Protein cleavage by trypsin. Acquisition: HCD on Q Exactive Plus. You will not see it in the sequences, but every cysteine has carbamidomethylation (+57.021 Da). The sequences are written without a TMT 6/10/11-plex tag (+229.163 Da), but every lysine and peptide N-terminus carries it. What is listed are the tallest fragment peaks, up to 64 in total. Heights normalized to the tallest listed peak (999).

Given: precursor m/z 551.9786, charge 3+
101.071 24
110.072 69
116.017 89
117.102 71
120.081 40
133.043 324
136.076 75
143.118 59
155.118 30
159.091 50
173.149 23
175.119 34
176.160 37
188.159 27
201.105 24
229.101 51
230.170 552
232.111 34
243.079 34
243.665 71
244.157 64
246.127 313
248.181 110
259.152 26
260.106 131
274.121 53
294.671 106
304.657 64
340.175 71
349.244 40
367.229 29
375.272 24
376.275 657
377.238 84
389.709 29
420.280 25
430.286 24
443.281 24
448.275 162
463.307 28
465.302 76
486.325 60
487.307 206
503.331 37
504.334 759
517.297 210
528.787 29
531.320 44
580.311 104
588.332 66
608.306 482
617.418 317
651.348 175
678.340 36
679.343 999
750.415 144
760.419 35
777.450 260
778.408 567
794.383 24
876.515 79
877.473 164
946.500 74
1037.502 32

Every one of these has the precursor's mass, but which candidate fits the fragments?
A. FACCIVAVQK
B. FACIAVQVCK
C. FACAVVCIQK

C, sequence FACAVVCIQK.

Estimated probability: 99%
Matched peaks: {"Q immonium": 101.071, "F immonium": 120.081, "C(cam) immonium": 133.043, "intact tag": 230.170, "internal VC-CO": 232.111, "y2-NH3 2+": 244.157, "internal CI-CO": 246.127, "internal VC": 260.106, "internal CI": 274.121, "a1": 349.244, "y1": 376.275, "b1": 377.238, "a2": 420.280, "b2": 448.275, "y2-H2O": 486.325, "y2-NH3": 487.307, "y2": 504.334, "a3": 580.311, "b3": 608.306, "y3": 617.418, "a4": 651.348, "b4": 679.343, "a5": 750.415, "y4-NH3": 760.419, "y4": 777.450, "b5": 778.408, "y5": 876.515, "b6": 877.473, "b7": 1037.502}